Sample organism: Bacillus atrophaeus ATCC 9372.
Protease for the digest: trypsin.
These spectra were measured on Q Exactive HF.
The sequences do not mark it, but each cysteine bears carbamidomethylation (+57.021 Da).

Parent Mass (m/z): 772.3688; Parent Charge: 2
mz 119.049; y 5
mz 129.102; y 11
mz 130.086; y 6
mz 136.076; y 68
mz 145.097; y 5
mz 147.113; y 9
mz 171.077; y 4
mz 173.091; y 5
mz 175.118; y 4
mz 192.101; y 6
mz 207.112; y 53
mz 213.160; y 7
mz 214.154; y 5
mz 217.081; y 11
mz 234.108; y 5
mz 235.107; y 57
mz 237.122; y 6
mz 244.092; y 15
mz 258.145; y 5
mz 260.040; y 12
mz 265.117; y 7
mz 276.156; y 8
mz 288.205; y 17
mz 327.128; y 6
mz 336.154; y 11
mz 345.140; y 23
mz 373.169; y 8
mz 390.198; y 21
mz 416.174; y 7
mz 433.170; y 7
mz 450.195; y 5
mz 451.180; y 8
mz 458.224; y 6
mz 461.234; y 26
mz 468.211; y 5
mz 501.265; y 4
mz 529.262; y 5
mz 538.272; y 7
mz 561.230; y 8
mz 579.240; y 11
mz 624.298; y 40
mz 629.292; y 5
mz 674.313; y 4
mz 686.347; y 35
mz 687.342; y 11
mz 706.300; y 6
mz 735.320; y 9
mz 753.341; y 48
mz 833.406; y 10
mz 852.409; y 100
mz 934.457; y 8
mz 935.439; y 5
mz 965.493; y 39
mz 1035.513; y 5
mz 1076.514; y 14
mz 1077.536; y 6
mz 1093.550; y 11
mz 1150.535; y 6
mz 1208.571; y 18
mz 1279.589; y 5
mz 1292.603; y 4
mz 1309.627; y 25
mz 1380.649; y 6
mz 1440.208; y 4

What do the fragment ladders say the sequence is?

Precursor: m/z 772.3688; charge: 2+; neutral mass: 1542.723 Da.

The y series is read from the C-terminus and starts from water plus a proton (19.018):
y1 147.113: +128.095 = K
y2 276.156: +129.043 = E
y3 390.198: +114.042 = N
y4 461.234: +71.036 = A
y5 624.298: +163.064 = Y
y6 753.341: +129.043 = E
y7 852.409: +99.068 = V
y8 965.493: +113.084 = L/I
y9 1093.550: +128.057 = Q
y10 1208.571: +115.021 = D
y11 1309.627: +101.056 = T
The gap from the last y ion to the whole peptide (MH+) is 234.10, which corresponds to a gap that could be A + Y, or F + S, or H + P

From the N-terminus, the b series, with one proton (1.007) as its origin:
b2 235.107: +234.100 = a gap that could be A + Y, or F + S, or H + P
b3 336.154: +101.047 = T
b4 451.180: +115.026 = D
b5 579.240: +128.060 = Q

Combined: (234.100 Da)TDQLVEYANEK. These steps give only the mass of each gap. L is written for L/I.

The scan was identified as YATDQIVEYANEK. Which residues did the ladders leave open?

234.100 Da is YA, whose residues add up to 234.100.
Total: 1542.720 Da calculated, 1542.723 Da from the precursor.

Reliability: 0.99
Assignments: 129.102 [y1-H2O]; 130.086 [y1-NH3]; 136.076 [imm(Y)]; 145.097 [AT-CO internal]; 147.113 [y1]; 173.091 [AT internal]; 207.112 [a2]; 213.160 [IV internal]; 217.081 [TD internal]; 235.107 [b2]; 244.092 [DQ internal]; 258.145 [y2-H2O]; 276.156 [y2]; 327.128 [TDQ-H2O internal]; 336.154 [b3]; 345.140 [TDQ internal]; 373.169 [y3-NH3]; 390.198 [y3]; 416.174 [ATDQ internal]; 433.170 [b4-H2O]; 451.180 [b4]; 458.224 [TDQI internal]; 461.234 [y4]; 538.272 [y9-H2O^2]; 561.230 [b5-H2O]; 579.240 [b5]; 624.298 [y5]; 674.313 [b6-H2O]; 753.341 [y6]; 852.409 [y7]; 965.493 [y8]; 1093.550 [y9]; 1208.571 [y10]; 1292.603 [y11-NH3]; 1309.627 [y11]